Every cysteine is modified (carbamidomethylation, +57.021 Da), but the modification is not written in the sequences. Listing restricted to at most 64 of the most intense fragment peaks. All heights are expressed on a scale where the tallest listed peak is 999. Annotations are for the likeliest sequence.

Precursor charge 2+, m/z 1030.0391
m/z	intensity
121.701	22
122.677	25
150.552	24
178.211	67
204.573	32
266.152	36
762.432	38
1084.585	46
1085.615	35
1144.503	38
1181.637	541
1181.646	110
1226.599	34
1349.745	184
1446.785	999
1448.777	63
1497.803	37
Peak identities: 762.432 y8; 1084.585 y12; 1181.646 y13; 1349.745 y15; 1446.785 y16; 1226.599 b15; 266.152 PAP internal
Candidate: STGAAGPAPPAPPGPAPAPPGPAR (confidence 90%)
PTMs: none; Formula: C92H143N27O27; Mass error: -0.5 ppm; Cleavages seen: 6 of 23; From protein: UBX domain-containing protein 4 (LOC113504322, A0A7E5WNQ9); Location: 484-507; Protein's organism: Trichoplusia ni; Precursor neutral mass: 2058.064 Da; Order not shown by the fragments: S1-A8, P10-A11, P13-P15, P17-R24

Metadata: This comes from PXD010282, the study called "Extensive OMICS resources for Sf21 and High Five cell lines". Species in the dataset: Spodoptera frugiperda and Trichoplusia ni. The sample: strain: High Five; material: cells; extract: tryptic peptides, high pH reversed-phase prefractionated; method: MaxQuant Andromeda peak list, HCD FTMS. Proteins were proteolysed with trypsin. Multiply charged fragments may be listed at their singly charged m/z, since the data were charge-deconvoluted.